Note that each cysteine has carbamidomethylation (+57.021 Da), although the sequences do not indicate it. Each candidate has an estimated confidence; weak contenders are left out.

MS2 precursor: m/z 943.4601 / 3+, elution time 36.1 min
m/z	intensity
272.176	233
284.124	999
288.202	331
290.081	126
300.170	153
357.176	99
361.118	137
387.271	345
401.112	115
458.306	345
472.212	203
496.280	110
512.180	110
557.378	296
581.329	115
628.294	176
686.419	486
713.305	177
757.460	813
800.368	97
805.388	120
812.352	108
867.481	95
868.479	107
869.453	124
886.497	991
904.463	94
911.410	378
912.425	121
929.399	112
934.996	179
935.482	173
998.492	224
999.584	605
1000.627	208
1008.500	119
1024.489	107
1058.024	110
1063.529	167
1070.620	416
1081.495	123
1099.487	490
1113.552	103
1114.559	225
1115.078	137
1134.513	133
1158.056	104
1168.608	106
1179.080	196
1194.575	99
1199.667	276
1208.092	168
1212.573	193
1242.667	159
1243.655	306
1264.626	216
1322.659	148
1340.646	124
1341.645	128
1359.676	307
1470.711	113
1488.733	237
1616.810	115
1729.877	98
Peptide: STPADPGSSEAVLQECEALEAEVAVLR
Estimated confidence: 0.99
Modified residues: only the fixed ones | Formula: C118H194N32O46S | Theoretical neutral mass: 2827.3546 Da | Precursor error: +1.4 ppm | Bond coverage: 18 of 26 | Protein match: Uncharacterized protein (MXAN_0371, Q1DFC8) | Location: 18-44 | Precursor neutral mass: 2827.358 Da | Order not fixed by the main ion series: S1-A4, P6-S8, S9-E10, A11-V12, L26-R27
Ion assignments:
* 284.124 = internal-PAD
* 288.202 = y2
* 290.081 = internal-EC
* 357.176 = b4
* 361.118 = internal-CEA
* 387.271 = y3
* 458.306 = y4
* 472.212 = b5
* 557.378 = y5
* 686.419 = y6
* 713.305 = b8
* 757.460 = y7
* 868.479 = y8-18
* 886.497 = y8
* 929.399 = b10
* 999.584 = y9
* 1070.620 = y10
* 1081.495 = b12-18
* 1099.487 = b12
* 1179.080 = y22^2
* 1194.575 = b13-18
* 1199.667 = y11
* 1212.573 = b13
* 1340.646 = b14
* 1341.645 = b14 isotope
* 1359.676 = y12
* 1470.711 = y13-18
* 1488.733 = y13
* 1616.810 = y14
* 1729.877 = y15

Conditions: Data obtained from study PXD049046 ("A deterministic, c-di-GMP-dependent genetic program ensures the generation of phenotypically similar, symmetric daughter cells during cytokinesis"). Species: Myxococcus xanthus. Sample conditions: material: cells; treatment: biotin 100 µM and cephalexin 35 µg/ml; time: 4 h; medium: 1% CTT liquid medium; extract: streptavidin enrichment of biotinylated proteins, on-bead tryptic digest. Protein cleavage by trypsin. Measured on Orbitrap Exploris 480 (HCD).